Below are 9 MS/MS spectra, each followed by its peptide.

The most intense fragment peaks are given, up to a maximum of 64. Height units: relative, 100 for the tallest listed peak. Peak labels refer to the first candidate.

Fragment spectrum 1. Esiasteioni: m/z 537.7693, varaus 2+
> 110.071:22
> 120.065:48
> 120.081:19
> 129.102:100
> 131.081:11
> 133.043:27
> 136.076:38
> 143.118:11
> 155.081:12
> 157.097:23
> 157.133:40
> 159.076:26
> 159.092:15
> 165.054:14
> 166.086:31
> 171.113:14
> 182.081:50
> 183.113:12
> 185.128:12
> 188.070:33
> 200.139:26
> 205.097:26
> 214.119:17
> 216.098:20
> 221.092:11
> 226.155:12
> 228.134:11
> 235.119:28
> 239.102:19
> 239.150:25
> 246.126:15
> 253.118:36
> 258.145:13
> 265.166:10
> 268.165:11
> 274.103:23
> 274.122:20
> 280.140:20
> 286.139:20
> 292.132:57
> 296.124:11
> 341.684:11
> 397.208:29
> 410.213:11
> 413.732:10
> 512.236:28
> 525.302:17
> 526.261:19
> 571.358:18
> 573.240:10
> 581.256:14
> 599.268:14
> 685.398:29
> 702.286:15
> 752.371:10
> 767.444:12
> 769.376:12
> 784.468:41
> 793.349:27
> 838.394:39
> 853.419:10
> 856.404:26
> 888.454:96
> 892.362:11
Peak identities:
120.065  y1
258.145  b2
525.302  b5
769.376  b7
856.404  b8
838.394  b8-H2O
Candidate sequences:
1. KEPGLEDSVT (confidence 0.90)

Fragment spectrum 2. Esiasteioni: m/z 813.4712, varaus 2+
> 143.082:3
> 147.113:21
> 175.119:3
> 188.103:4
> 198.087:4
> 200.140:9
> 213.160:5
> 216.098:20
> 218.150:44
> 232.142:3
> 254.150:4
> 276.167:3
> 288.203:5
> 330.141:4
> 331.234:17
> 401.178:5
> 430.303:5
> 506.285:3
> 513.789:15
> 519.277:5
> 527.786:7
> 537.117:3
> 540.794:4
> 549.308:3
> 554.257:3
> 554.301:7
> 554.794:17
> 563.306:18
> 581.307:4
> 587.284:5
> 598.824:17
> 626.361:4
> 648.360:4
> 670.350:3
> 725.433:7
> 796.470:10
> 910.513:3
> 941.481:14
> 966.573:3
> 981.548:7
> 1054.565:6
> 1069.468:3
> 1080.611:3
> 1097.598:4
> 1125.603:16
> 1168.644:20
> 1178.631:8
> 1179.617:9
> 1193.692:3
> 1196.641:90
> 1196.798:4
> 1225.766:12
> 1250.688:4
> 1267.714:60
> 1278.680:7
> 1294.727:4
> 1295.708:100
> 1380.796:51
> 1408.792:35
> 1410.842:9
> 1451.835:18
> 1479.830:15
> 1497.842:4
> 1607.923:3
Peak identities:
147.113  y1
218.150  y2
331.234  y3
430.303  y4
1225.766  y12
1410.842  y14
216.098  b2
330.141  b3
401.178  b4
670.350  b7
941.481  b9
1054.565  b10
527.786  b10++
1125.603  b11
563.306  b11++
1196.641  b12
598.824  b12++
1295.708  b13
648.360  b13++
1408.792  b14
1479.830  b15
200.140  y2-H2O
198.087  b2-H2O
554.257  b6-NH3
519.277  b10-NH3++
554.301  b11-H2O++
554.794  b11-NH3++
1178.631  b12-H2O
1179.617  b12-NH3
1278.680  b13-NH3
188.103  a2
1168.644  a12
1267.714  a13
1380.796  a14
1451.835  a15
143.082  internal-AA
213.160  internal-IV
Candidate sequences:
1. NTNAGIVRDLAAVIAK (confidence 0.99)

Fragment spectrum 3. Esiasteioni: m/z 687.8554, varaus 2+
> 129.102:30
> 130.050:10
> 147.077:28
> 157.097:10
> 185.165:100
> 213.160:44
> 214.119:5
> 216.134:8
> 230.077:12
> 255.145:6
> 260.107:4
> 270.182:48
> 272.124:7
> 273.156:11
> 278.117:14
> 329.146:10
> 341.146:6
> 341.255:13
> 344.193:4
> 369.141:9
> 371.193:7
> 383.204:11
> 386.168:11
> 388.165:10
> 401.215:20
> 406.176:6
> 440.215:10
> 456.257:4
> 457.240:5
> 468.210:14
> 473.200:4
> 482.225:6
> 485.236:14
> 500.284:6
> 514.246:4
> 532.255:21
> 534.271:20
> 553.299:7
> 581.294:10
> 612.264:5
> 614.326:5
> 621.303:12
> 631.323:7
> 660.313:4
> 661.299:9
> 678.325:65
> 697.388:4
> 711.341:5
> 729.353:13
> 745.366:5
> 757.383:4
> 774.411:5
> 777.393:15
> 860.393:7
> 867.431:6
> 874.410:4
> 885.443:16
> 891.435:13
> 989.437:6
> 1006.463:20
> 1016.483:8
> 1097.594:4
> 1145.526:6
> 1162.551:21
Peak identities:
147.077  y1
278.117  y2
406.176  y3
534.271  y4
621.303  y5
678.325  y6
777.393  y7
891.435  y8
1006.463  y9
1162.551  y11
213.160  b2
270.182  b3
697.388  b7
1097.594  b11
130.050  y1-NH3
260.107  y2-H2O
388.165  y3-H2O
660.313  y6-H2O
661.299  y6-NH3
874.410  y8-NH3
989.437  y9-NH3
1145.526  y11-NH3
581.294  b6-NH3
185.165  a2
129.102  internal-VG-CO
157.097  internal-VG
214.119  internal-NV
216.134  internal-SK
230.077  internal-DN
255.145  internal-GSK-H2O
272.124  internal-GVD
273.156  internal-GSK
329.146  internal-VDN
344.193  internal-SKQ
371.193  internal-VGVD
386.168  internal-GVDN
401.215  internal-GSKQ
Candidate sequences:
1. LVGVDNVGSKQMQ (confidence 0.99)

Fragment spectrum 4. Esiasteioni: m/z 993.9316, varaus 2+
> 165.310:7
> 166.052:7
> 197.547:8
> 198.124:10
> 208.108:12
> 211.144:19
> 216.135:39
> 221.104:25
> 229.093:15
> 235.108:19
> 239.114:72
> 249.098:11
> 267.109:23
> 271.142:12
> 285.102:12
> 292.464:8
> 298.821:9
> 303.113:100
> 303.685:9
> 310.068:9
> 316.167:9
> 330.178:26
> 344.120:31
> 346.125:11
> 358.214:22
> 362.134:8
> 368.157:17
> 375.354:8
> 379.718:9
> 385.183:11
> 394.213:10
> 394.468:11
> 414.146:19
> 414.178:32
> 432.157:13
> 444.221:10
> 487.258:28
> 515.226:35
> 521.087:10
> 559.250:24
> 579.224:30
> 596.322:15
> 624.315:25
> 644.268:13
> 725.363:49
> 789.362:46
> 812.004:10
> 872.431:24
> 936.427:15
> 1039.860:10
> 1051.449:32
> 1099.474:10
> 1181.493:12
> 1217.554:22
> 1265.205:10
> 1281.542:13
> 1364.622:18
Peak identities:
166.052  y1
303.113  y2
432.157  y3
579.224  y4
789.362  y6
936.427  y7
1281.542  y10
216.135  b2
330.178  b3
444.221  b4
559.250  b5
1051.449  b9
239.114  y2-CH4SO
285.102  y2-H2O
368.157  y3-CH4SO
414.146  y3-H2O
515.226  y4-CH4SO
725.363  y6-CH4SO
872.431  y7-CH4SO
1217.554  y10-CH4SO
1364.622  y11-CH4SO
198.124  b2-H2O
1181.493  b10-NH3
344.120  internal-NND
346.125  internal-TED
358.214  internal-FPI
414.178  internal-FEH
487.258  internal-PIFE
624.315  internal-PIFEH
Candidate sequences:
1. SKNNDFTEDFPIFEHM(+15.99) (confidence 0.99)

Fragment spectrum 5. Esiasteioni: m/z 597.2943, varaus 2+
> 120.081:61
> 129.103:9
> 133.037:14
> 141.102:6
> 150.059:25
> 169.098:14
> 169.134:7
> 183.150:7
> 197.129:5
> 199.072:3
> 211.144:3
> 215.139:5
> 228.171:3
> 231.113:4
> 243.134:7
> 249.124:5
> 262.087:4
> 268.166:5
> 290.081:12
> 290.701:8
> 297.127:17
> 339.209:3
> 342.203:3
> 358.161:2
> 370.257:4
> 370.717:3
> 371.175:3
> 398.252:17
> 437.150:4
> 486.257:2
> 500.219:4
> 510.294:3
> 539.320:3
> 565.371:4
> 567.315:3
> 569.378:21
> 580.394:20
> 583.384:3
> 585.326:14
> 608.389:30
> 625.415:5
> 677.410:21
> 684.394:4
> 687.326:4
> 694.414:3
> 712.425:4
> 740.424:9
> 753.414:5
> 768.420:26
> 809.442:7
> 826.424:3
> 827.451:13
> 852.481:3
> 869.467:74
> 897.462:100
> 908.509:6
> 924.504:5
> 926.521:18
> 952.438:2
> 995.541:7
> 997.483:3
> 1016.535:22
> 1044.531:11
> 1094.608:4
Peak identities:
150.059  y1
297.127  y2
952.438  y7
398.252  b4
608.389  b6
768.420  b7
897.462  b8
1044.531  b9
370.257  a4
580.394  a6
740.424  a7
869.467  a8
1016.535  a9
371.175  internal-PIC(+57.02)
437.150  internal-C(+57.02)EF
500.219  internal-PIC(+57.02)E
120.081  immonium F
Candidate sequences:
1. AGLRPIC(+57.02)EFM (confidence 0.99)

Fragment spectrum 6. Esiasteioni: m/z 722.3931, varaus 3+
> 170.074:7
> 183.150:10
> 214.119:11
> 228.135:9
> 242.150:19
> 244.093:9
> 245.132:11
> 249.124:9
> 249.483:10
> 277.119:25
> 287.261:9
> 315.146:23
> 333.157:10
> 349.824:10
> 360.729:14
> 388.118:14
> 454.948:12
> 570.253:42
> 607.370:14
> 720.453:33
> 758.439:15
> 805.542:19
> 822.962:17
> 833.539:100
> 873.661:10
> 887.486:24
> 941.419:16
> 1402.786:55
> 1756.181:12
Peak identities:
607.370  b5
720.453  b6
360.729  b6++
833.539  b7
1402.786  b12
758.439  b13++
822.962  b14++
887.486  b15++
805.542  a7
244.093  internal-QD
570.253  internal-PTQQD
Candidate sequences:
1. TIRHVLLPTQQDIEEM(+15.99)LL (confidence 0.90)

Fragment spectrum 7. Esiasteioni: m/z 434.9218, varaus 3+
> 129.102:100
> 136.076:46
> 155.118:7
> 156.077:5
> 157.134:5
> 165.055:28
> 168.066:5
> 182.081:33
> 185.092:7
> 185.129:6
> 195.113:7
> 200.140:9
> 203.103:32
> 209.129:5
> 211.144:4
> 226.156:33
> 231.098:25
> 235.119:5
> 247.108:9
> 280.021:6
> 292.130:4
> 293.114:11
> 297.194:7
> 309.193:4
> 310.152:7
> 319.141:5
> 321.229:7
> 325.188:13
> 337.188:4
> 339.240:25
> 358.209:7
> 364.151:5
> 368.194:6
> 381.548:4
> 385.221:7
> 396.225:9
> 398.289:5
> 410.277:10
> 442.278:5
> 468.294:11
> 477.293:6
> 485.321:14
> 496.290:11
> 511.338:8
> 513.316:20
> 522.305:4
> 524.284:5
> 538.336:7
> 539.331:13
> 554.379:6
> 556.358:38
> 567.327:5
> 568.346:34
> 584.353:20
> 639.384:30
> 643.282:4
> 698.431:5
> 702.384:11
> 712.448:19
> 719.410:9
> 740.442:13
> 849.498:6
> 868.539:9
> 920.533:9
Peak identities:
182.081  y1
719.410  y6
200.140  b2
442.278  b4
513.316  b5
584.353  b6
292.130  y2-H2O
293.114  y2-NH3
364.151  y3-NH3
702.384  y6-NH3
496.290  b5-NH3
567.327  b6-NH3
485.321  a5
556.358  a6
297.194  internal-APK
339.240  internal-PKI
385.221  internal-KNAA
410.277  internal-APKI
538.336  internal-PKIAQ
136.076  immonium Y
Candidate sequences:
1. AKKNAAPKIAQY (confidence 0.90)

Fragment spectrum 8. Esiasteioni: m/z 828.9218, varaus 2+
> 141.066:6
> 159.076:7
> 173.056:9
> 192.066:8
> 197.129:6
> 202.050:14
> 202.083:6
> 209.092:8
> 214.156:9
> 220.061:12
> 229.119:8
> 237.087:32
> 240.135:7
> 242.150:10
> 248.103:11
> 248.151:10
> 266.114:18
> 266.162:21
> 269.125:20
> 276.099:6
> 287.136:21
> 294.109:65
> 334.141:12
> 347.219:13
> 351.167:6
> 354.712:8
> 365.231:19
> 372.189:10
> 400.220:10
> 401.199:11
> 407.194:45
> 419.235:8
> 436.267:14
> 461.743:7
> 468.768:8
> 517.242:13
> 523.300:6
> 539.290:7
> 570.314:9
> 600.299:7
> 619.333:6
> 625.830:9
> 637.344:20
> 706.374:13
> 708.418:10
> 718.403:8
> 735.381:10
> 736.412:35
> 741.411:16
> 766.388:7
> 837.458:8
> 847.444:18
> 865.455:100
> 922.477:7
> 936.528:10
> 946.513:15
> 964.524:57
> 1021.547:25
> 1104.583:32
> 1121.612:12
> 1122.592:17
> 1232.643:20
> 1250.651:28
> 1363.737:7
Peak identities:
237.087  y1
294.109  y2
407.194  y3
266.162  b2
365.231  b3
436.267  b4
523.300  b5
637.344  b6
736.412  b7
865.455  b8
964.524  b9
1021.547  b10
1122.592  b11
1250.651  b12
625.830  b12++
1363.737  b13
276.099  y2-H2O
517.242  y4-H2O
248.151  b2-H2O
347.219  b3-H2O
619.333  b6-H2O
718.403  b7-H2O
847.444  b8-H2O
946.513  b9-H2O
1104.583  b11-H2O
1232.643  b12-H2O
708.418  a7
837.458  a8
936.528  a9
141.066  internal-AS-H2O
159.076  internal-AS
202.083  internal-SN
214.156  internal-QL-CO
229.119  internal-VE
242.150  internal-QL
269.125  internal-GTQ-H2O
287.136  internal-GTQ
372.189  internal-VASN
400.220  internal-GTQL
Candidate sequences:
1. HKVASNVEVGTQLGW(+31.99) (confidence 0.90)

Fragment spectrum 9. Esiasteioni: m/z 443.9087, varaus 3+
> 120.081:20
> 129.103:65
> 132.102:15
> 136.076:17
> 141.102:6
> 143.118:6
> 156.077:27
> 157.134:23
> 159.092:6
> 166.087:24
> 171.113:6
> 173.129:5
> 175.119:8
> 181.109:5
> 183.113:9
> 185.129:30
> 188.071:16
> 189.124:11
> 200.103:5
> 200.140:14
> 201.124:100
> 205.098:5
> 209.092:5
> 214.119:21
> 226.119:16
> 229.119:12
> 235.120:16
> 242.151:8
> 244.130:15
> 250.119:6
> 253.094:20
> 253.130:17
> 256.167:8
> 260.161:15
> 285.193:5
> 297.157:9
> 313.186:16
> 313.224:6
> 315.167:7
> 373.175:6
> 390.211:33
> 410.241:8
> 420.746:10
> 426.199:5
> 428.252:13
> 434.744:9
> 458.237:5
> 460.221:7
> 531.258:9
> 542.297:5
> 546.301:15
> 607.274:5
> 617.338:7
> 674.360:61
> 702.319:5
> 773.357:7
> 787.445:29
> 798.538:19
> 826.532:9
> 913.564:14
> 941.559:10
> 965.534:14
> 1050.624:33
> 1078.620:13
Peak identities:
175.119  y1
390.211  y4
546.301  y6
617.338  y7
674.360  y8
787.445  y9
229.119  b2
542.297  y12-H2O++
201.124  a2
214.119  internal-GVG
242.151  internal-LGA
315.167  internal-ADK
428.252  internal-LADK
Candidate sequences:
1. DLADKLGAGVGASR (confidence 0.99)

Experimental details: The sample was prepared from Caenorhabditis elegans. Digestion of the proteins employed chymotrypsin.